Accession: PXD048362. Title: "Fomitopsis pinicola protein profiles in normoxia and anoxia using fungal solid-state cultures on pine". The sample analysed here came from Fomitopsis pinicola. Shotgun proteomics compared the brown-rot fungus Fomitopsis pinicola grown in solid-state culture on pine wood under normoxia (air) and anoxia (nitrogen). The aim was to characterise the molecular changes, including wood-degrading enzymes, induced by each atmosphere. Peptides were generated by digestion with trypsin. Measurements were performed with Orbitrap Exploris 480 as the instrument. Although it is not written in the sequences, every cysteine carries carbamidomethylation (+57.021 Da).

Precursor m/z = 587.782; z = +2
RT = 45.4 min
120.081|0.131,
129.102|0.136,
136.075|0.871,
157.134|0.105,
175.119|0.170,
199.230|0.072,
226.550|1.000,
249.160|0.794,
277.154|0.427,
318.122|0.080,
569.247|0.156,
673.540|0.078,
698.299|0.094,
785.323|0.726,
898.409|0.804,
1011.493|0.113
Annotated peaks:
m/z 175.119: y1 +R
m/z 569.247: y4 +AYC
m/z 698.299: y5 +E
m/z 785.323: y6 +S
m/z 898.409: y7 +I
m/z 1011.493: y8 +L
m/z 277.154: b2 +YL
m/z 318.122: y2-NH3
m/z 249.160: a2
m/z 136.075: Imm-Y
Sequences that fit:
* YLISEAYCR (very high)
Molecular formula: C52H79N13O16S
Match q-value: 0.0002
Observed mass: 1173.549 Da
Order not shown by the fragments: A6-C8